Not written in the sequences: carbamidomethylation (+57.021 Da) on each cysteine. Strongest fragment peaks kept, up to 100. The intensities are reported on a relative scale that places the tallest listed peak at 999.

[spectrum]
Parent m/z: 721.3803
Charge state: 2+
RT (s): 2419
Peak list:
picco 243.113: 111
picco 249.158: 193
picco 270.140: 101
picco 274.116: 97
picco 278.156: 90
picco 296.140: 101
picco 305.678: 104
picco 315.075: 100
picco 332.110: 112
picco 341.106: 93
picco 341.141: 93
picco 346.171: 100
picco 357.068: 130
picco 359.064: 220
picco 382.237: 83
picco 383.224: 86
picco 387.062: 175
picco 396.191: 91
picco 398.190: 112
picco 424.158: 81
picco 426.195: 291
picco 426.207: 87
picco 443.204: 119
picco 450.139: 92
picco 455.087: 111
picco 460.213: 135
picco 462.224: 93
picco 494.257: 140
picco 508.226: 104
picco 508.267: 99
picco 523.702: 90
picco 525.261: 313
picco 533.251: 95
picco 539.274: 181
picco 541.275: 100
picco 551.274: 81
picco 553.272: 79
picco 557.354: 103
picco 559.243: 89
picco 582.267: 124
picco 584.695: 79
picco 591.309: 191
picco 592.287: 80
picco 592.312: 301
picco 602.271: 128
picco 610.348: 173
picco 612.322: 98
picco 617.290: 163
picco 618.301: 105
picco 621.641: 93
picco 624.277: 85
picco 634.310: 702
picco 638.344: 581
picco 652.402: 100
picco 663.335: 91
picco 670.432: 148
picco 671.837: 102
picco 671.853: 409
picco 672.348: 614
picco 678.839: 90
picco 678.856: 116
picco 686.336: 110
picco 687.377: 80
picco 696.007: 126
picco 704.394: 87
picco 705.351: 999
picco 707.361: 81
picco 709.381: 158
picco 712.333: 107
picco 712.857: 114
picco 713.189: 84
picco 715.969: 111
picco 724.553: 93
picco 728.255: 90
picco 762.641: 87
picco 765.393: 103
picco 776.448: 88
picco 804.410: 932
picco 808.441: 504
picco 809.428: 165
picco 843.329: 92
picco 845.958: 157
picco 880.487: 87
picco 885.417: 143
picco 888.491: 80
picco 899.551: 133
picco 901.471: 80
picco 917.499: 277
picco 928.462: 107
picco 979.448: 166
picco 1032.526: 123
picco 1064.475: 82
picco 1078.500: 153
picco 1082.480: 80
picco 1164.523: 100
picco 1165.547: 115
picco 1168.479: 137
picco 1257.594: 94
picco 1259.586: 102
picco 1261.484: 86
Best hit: VLT[Dehydrated]NDIVAPENFK
Confidence in the match: probable, 85%
Modified residues: dehydration on T3
Elemental formula: C66H104N16O20
Precursor mass error: -10.6 ppm
Explained intensity: 37%
Bonds covered: 6 of 12
Observed mass: 1440.746 Da
Order not shown by the fragments: L2-N4, P9-K13
Fragment annotation: 341.141 is int. PEN, 426.195 is int. LT[Dehydrated]ND, 508.226 is b5-NH3, 525.261 is b5, 610.348 is a6, 617.290 is y5-NH3, 634.310 is y5, 638.344 is b6, 663.335 is y12-NH3 2+, 671.853 is y12 2+, 705.351 is y6, 712.857 is precursor-NH3 2+, 804.410 is y7, 808.441 is b8, 917.499 is y8, 1032.526 is y9

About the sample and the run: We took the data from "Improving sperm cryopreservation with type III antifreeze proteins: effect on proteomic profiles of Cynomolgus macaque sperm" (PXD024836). Sample conditions: organism: Macaca fascicularis; material: sperm. The proteins had been digested by trypsin. Instrument: timsTOF Pro.